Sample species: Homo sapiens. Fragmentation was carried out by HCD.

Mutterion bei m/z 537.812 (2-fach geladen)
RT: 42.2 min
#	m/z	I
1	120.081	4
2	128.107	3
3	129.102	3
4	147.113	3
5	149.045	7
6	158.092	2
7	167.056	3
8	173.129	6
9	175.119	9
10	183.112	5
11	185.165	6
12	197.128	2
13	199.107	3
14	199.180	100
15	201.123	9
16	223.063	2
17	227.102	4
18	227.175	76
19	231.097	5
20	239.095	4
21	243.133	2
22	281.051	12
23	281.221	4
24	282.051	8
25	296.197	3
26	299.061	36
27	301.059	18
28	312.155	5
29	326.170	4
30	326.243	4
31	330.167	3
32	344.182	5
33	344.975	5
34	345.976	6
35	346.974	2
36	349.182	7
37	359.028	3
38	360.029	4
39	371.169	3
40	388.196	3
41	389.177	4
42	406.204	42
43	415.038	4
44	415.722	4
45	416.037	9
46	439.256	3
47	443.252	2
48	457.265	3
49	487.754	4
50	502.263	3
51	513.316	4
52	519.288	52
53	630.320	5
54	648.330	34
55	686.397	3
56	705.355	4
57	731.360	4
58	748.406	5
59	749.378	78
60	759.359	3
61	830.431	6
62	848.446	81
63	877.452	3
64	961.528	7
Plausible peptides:
  LLVTELGSSR - secure
Elemental formula: C46H83N13O16; Theoretical neutral mass: 1073.6081 Da; Protein's organism: Homo sapiens; Residues whose order the peaks leave open: none
Fragment ions: 175.12 y1+ +R | 349.18 y3+ +SS | 406.20 y4+ +G | 519.29 y5+ +L | 648.33 y6+ +E | 749.38 y7+ +T | 848.45 y8+ +V | 961.53 y9+ +L | 227.18 b2+ +LL | 326.24 b3+ +V | 158.09 y1-NH3+ | 388.20 y4-H2O+ | 389.18 y4-NH3+ | 502.26 y5-NH3+ | 630.32 y6-H2O+ | 830.43 y8-H2O+ | 415.72 y8-H2O++ | 199.18 a2+ | 173.13 int VT-CO | 183.11 int VT-H2O | 201.12 int VT | 231.10 int TE | 243.13 int EL | 312.16 int VTE-H2O | 326.17 int TEL-H2O | 330.17 int VTE | 344.18 int TEL | 443.25 int LVTE